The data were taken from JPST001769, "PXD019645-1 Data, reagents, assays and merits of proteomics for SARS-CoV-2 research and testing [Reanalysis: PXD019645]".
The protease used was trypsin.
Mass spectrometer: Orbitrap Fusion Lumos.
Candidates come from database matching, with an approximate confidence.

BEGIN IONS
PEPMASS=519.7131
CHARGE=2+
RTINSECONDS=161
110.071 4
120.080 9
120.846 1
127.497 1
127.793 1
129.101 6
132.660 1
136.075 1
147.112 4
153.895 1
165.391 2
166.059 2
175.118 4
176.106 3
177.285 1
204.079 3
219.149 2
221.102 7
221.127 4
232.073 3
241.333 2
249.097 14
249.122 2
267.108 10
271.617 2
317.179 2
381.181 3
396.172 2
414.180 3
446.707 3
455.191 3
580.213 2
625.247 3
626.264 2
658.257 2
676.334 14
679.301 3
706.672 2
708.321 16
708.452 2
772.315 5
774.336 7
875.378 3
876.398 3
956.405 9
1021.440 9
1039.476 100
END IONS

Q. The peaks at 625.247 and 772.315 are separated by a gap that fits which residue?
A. They sit 147.068 apart, and that matches phenylalanine (F) (residue mass 147.068).

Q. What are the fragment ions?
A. y6-CH4SO 708.32, b2-H2O 249.10, b2 267.11, Imm-F 120.08, y1-H2O 129.10, y6 772.32, y1 147.11, Imm-H 110.07, y3 381.18, y7^2+ 455.19, b3 414.18, y5 625.25, y3-CH4SO 317.18, b3-H2O 396.17

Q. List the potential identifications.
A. EHFEDSM[Oxidation]K
Estimated probability: 99%

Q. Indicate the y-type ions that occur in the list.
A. y1, y3, y5, y6 and y7.

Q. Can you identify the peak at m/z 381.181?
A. The peak at m/z 381.181 is the ion y3, which here means the last 3 residues (SMK), charge 1+.

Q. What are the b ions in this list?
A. b2 and b3.